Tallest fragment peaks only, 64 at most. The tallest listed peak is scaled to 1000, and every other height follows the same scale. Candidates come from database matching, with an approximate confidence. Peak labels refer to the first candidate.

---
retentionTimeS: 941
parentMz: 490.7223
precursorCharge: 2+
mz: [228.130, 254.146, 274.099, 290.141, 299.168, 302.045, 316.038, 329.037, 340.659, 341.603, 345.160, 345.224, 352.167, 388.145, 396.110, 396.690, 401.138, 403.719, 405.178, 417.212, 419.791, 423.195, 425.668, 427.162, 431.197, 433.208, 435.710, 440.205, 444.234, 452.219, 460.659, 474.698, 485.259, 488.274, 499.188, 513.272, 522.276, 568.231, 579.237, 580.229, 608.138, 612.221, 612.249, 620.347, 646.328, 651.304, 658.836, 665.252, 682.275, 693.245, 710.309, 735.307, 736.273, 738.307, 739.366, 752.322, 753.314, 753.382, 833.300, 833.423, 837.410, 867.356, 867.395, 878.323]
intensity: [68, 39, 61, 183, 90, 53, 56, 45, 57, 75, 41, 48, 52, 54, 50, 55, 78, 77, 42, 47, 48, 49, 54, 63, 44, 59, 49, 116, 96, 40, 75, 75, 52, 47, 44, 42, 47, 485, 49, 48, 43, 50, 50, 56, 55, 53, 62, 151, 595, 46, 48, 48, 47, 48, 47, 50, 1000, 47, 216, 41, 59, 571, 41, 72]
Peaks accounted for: b2 228.13 | y2 290.14 | b3 299.17 | y3-NH3 388.15 | y3 405.18 | y7-NH3^2 425.67 | y4 568.23 | y5-NH3 665.25 | y5 682.28 | y6-H2O 735.31 | y6-NH3 736.27 | y6 753.31 | y7 867.36
Suggested sequence: LNANYDRD
Estimated confidence: confident, 99%
Precursor error: -6.0 ppm | Explained intensity: 53% | Bonds covered: 6 of 7 | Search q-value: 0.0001 | From protein: TonB-dependent receptor (CCNA_02048, A0A0H3C9P0) | Residues: 279-286 | Organism: Caulobacter vibrioides | Neutral mass: 979.430 Da | Residues whose order the peaks leave open: R7-D8

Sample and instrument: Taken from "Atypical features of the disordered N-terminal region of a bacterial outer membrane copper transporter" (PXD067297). The sample was sourced from Caulobacter vibrioides NA1000. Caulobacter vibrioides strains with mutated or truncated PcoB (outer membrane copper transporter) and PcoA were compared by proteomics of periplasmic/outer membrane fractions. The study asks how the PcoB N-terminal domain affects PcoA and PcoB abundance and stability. Conditions of this sample: strain: NA1000; medium: PYE. The sample was digested using trypsin. Spectrometer: timsTOF Pro.